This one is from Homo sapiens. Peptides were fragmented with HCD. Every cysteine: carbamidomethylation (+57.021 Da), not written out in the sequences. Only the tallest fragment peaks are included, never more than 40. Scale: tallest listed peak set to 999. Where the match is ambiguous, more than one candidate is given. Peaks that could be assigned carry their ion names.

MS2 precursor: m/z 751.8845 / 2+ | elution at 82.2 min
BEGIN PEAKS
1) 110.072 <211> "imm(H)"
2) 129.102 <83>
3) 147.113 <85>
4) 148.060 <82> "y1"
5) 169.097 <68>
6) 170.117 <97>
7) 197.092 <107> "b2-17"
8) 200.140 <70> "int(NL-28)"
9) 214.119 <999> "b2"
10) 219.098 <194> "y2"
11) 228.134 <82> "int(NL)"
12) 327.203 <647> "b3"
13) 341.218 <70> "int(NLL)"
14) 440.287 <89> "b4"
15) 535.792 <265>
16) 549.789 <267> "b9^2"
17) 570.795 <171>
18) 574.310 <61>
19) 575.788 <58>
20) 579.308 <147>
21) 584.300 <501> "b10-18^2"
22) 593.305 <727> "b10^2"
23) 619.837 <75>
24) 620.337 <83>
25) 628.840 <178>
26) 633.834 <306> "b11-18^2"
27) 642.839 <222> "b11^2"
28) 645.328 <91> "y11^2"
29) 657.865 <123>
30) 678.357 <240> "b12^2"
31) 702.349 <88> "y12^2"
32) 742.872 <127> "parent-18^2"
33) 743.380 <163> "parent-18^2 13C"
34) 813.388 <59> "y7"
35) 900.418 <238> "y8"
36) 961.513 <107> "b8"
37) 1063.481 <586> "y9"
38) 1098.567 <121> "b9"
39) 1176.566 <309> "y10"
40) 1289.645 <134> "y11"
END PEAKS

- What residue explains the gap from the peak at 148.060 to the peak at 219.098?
  Gap 71.038: alanine (A), residue mass 71.037.

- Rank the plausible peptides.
  VNLLYSRDHSVAE
Conf.: 0.99

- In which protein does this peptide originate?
  Delta(3,5)-Delta(2,4)-dienoyl-CoA isomerase, mitochondrial (ECH1, Q13011), residues 277 to 289.

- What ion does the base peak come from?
  The ion at m/z 214.119 is b2, corresponding to the first 2 residues (VN), charge 1+.